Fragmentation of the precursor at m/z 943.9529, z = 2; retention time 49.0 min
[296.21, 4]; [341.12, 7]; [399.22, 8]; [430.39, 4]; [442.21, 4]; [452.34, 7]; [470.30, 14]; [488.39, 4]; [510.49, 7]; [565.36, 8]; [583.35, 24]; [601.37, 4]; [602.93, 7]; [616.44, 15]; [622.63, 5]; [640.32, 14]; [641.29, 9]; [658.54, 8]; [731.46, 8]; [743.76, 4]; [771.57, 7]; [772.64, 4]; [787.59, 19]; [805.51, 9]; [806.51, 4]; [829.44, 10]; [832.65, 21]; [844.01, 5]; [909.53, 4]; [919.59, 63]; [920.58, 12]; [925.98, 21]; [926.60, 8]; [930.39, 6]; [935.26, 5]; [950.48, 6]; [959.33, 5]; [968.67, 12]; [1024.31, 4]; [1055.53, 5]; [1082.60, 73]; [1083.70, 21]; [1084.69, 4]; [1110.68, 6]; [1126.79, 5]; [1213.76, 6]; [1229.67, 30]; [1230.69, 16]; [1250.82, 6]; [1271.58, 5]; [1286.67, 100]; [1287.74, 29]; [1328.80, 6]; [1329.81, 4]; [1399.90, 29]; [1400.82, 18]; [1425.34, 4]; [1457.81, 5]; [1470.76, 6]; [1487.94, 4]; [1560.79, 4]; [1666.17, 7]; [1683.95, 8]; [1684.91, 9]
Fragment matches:
m/z 430.39: y4
m/z 616.44: y6 +GE
m/z 731.46: y7 +D
m/z 832.65: y8 +T
m/z 919.59: y9 +S
m/z 1082.60: y10 +Y
m/z 1229.67: y11 +F
m/z 1286.67: y12 +G
m/z 1399.90: y13 +L
m/z 1470.76: y14 +A
m/z 488.39: b5
m/z 601.37: b6 +L
m/z 658.54: b7 +G
m/z 805.51: b8 +F
m/z 968.67: b9 +Y
m/z 1055.53: b10 +S
m/z 1271.58: b12 +TD
m/z 1328.80: b13 +G
m/z 1457.81: b14 +E
m/z 1683.95: b16 +LL
m/z 399.22: b4-18
m/z 470.30: b5-18
m/z 583.35: b6-18
m/z 640.32: b7-18
m/z 787.59: b8-18
m/z 950.48: b9-18
m/z 935.26: prec-18(2+)
m/z 806.51: b8 isotope
m/z 920.58: y9 isotope
m/z 1083.70: y10 isotope
m/z 1230.69: y11 isotope
m/z 1287.74: y12 isotope
m/z 1329.81: b13 isotope
m/z 1400.82: y13 isotope
m/z 1684.91: b16 isotope
Possible sequences:
* ETEGALGFYSTDGELLGK | 99%
Elemental formula: C83H127N19O31 | Calculated mass: 1885.8945 Da | Explained intensity: 77% | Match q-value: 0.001 | Peptide ends: one end was not made by the enzyme | Order taken from the database: E1-G4, G17-K18

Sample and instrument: Sample source (organism): Acanthamoeba castellanii. The study characterises extracellular vesicles released by the free-living amoeba Acanthamoeba castellanii and tests their effects on host cells. Vesicles purified from culture supernatant were profiled by label-free LC-MS/MS proteomics in a single run. Sample conditions: strain: ATCC 30010; material: extracellular vesicles from culture supernatant; medium: PYG medium (proteose peptone yeast extract glucose); extract: exosome-like vesicle protein, trypsin digest, desalted. enzyme=trypsin. Spectra were acquired by CID fragmentation; the instrument was LTQ Orbitrap. Fragment masses are of low resolution, good to about 0.5 m/z.